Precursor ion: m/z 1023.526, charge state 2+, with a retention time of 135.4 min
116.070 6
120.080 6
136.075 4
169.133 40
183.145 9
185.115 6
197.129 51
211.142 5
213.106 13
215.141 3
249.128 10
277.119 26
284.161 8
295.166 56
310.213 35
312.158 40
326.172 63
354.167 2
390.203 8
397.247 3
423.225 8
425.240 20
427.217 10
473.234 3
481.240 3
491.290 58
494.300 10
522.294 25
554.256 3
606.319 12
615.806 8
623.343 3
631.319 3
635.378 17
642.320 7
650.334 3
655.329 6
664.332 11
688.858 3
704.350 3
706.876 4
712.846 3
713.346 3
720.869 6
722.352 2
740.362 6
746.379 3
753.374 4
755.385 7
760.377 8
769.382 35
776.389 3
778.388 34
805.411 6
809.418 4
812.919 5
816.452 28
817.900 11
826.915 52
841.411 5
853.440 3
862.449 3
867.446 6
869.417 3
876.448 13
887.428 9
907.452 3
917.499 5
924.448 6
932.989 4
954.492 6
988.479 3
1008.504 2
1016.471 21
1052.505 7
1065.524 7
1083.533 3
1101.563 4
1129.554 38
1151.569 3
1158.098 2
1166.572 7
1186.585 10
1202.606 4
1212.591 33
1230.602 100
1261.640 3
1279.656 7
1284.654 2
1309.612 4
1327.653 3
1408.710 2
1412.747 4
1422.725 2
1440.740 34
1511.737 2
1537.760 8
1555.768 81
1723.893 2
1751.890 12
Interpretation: FELTGTTHELTPIDPVLY (99%)
Chemical formula: C95H144N20O30
Theoretical neutral mass: 2045.0357 Da
Backbone bonds with an ion: 12 of 17
Protein's organism: Heligmosomoides polygyrus
Observed mass: 2045.037 Da
Termini: one end was not made by the enzyme
Residues whose order the peaks leave open: F1-E2, T4-H8
Matched peaks:
- 295.166: y(2)
- 491.290: y(4)
- 606.319: y(5)
- 816.452: y(7)
- 917.499: y(8)
- 277.119: b(2)
- 390.203: b(3)
- 887.428: b(8)
- 1016.471: b(9)
- 1129.554: b(10)
- 1230.602: b(11)
- 615.806: b(11)^2+
- 1327.653: b(12)
- 664.332: b(12)^2+
- 1440.740: b(13)
- 720.869: b(13)^2+
- 1555.768: b(14)
- 778.388: b(14)^2+
- 826.915: b(15)^2+
- 1751.890: b(16)
- 876.448: b(16)^2+
- 932.989: b(17)^2+
- 869.417: b(8)-H2O
- 1212.591: b(11)-H2O
- 655.329: b(12)-H2O^2+
- 1422.725: b(13)-H2O
- 1537.760: b(14)-H2O
- 769.382: b(14)-H2O^2+
- 867.446: b(16)-H2O^2+
- 988.479: a(9)
- 1101.563: a(10)
- 1202.606: a(11)
- 1412.747: a(13)
- 1723.893: a(16)
- 169.133: internal PV-CO
- 197.129: internal PV
- 215.141: internal LT
- 310.213: internal PVL
- 312.158: internal DPV
- 326.172: internal PID
- 423.225: internal PIDP
- 425.240: internal IDPV
- 427.217: internal TPID
- 481.240: internal THEL
- 522.294: internal PIDPV
- 635.378: internal PIDPVL
- 120.080: immonium F
- 136.075: immonium Y

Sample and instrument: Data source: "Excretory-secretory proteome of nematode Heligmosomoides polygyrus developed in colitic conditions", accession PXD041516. Sample organism: Heligmosomoides polygyrus bakeri. Recorded for this sample: material: excretory-secretory products; time: L4 stage (6 days post infection). Protein cleavage by trypsin. Instrument for these spectra: LTQ Orbitrap Elite.